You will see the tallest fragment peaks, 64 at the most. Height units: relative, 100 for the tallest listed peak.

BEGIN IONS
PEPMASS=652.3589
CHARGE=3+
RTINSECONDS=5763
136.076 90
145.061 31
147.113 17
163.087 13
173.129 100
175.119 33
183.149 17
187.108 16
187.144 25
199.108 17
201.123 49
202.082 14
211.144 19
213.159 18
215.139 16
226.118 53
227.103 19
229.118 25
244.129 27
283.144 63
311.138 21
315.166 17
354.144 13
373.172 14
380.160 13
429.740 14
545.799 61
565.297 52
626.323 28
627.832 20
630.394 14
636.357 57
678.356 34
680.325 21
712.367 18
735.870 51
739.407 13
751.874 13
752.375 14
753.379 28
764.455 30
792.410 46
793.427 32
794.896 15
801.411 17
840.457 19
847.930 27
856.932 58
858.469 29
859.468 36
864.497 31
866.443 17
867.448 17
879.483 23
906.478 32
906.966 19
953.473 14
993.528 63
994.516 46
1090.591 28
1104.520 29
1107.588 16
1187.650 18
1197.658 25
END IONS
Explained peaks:
  145.061 b2
  626.323 y5
  1197.658 y10
  840.457 y7
  147.113 y1
  202.082 b3
  739.407 y6
Proposed sequence: SGGSLDIKPLFTIDINHK
Chance of being right: 0.90
Molecular formula: C88H143N23O27; Monoisotopic mass: 1954.0524 Da; Intensity explained: 8%; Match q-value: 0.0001; Stretches of unproven order: S1-G2, S4-K8, P9-F11, D14-H17

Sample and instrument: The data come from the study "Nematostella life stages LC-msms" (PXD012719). Sample species: Nematostella vectensis. Digestion: trypsin. Mass spectrometer: Q Exactive. Fragmentation method: HCD.